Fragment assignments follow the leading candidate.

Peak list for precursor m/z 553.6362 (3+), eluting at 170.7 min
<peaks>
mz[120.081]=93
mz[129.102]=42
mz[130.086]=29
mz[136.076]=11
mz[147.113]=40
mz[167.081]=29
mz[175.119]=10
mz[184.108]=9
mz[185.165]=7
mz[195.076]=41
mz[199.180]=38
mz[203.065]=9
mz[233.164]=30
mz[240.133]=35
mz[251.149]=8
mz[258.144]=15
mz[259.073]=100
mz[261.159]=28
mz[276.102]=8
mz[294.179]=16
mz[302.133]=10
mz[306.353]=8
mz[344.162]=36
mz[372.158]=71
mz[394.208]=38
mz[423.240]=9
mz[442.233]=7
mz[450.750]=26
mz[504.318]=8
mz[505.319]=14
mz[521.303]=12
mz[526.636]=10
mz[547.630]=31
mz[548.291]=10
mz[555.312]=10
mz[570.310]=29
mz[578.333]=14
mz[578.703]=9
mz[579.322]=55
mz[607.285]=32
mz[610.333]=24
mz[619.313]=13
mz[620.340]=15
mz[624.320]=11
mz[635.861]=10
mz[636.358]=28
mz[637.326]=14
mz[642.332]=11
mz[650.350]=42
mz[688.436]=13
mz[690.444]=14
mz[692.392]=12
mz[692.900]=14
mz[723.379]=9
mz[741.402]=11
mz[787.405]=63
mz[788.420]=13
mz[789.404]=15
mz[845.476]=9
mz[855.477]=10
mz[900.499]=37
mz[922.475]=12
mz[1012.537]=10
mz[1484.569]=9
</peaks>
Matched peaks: 120.081 = Imm-F | 129.102 = y1-H2O | 130.086 = y1-NH3 | 147.113 = y1 | 251.149 = LH internal | 258.144 = y2-NH3 | 259.073 = b2-NH3 | 261.159 = y4^2+ | 276.102 = b2 | 372.158 = b3-NH3 | 394.208 = y6^2+ | 442.233 = y7-NH3^2+ | 450.750 = y7^2+ | 521.303 = y4 | 547.630 = precursor-H2O^3+ | 570.310 = y10-H2O^2+ | 579.322 = y10^2+ | 610.333 = b11-H2O^2+ | 635.861 = y11^2+ | 642.332 = b6-H2O | 650.350 = y5 | 692.392 = y12^2+ | 692.900 = y12^2+ M+1 | 741.402 = b7-H2O | 787.405 = y6 | 855.477 = b8-NH3 | 900.499 = y7
Rank 1: QM(+15.99)LIGTVLHEVFQK
Confidence: 0.99
Alternatives: nothing close
Elemental formula: C75H123N19O21S; Precursor mass error: +0.4 ppm; Backbone bonds with an ion: 8 of 13; Protein match: DNA replication ATP-dependent helicase/nuclease DNA2 (DNA2, P51530); Taxon: Homo sapiens; Observed mass: 1657.887 Da; Order not shown by the fragments: Q1-M2, G5-V7, V11-Q13

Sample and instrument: The sample was taken from Homo sapiens. Conditions of this sample: strain: K562; treatment: none (nuclear proteome); extract: nuclear extract, FASP digest; method: label-free, SAX fractionation; fraction: SAX pH 5. Cleavage enzyme: trypsin. Fragmentation method: HCD.